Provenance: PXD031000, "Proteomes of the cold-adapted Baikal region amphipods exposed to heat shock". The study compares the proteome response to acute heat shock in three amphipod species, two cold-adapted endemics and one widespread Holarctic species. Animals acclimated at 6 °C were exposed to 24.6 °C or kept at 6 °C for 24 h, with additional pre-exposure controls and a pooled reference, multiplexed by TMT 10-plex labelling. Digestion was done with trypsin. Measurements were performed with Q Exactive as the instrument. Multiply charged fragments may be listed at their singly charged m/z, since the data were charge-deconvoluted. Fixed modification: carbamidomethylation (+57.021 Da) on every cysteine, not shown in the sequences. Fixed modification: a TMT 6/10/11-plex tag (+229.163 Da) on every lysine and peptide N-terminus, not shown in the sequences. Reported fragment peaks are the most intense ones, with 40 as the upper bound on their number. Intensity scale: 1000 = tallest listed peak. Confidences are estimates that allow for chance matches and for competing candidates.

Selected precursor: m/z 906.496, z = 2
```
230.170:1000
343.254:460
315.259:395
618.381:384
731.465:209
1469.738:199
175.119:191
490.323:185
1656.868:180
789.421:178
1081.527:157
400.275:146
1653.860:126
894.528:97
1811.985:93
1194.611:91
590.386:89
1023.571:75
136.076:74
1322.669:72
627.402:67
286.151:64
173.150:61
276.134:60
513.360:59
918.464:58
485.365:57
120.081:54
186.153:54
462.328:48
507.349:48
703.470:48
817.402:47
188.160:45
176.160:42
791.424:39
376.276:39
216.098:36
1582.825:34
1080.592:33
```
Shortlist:
#1 IFQIYEGTSQIQR: 99%
PTMs: only the fixed ones | Intensity explained: 81% | Cleavages seen: 8 of 12
Peak assignments: {"immonium F": 120.081, "immonium Y": 136.076, "y1+": 175.119, "internal SQ": 216.098, "tag ion": 230.170, "internal FQ": 276.134, "y2-NH3+": 286.151, "a1+": 315.259, "b1+": 343.254, "a2+": 462.328, "b2+": 490.323, "a3+": 590.386, "b3+": 618.381, "a4+": 703.470, "b4+": 731.465, "y7+": 789.421, "b5+": 894.528, "y8+": 918.464, "b6+": 1023.571, "b7+": 1080.592, "y9+": 1081.527, "y10+": 1194.611, "y11+": 1322.669, "y12+": 1469.738, "parent+": 1811.985}